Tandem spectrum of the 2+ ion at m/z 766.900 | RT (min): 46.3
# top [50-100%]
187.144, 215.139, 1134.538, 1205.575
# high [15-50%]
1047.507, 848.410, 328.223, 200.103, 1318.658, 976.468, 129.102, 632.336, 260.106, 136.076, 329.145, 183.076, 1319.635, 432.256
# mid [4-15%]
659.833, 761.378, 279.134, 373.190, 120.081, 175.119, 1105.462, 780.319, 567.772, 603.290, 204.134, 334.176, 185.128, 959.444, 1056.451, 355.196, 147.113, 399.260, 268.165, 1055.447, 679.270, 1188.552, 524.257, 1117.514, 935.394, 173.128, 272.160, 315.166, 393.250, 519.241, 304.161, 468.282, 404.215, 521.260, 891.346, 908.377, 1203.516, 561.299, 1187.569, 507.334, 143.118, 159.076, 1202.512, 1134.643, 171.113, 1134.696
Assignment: TLLASAQSEAEKER
Certainty: 0.99
Chemical formula: C63H109N19O25
Backbone bonds with an ion: 12 of 13
From protein: U5 small nuclear ribonucleoprotein 200 kDa helicase (SNRNP200, O75643)
Protein positions: 332-345
Observed mass: 1531.785 Da
Order not shown by the fragments: T1-L2
Assigned peaks: 159.076 = internal-AS, 175.119 = y1, 185.128 = internal-LA, 187.144 = a2, 200.103 = internal-AQ, 215.139 = b2, 272.160 = internal-LAS, 304.161 = y2, 328.223 = b3, 399.260 = b4, 432.256 = y3, 468.282 = b5-H2O, 524.257 = y9(2+), 561.299 = y4, 567.772 = y10(2+), 603.290 = y11(2+), 632.336 = y5, 659.833 = y12(2+), 761.378 = y6, 848.410 = y7, 959.444 = y8-NH3, 976.468 = y8, 1047.507 = y9, 1117.514 = y10-NH3, 1134.538 = y10, 1187.569 = y11-H2O, 1188.552 = y11-NH3, 1205.575 = y11, 1318.658 = y12

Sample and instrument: The biological material was derived from Homo sapiens. The fragments were produced by HCD.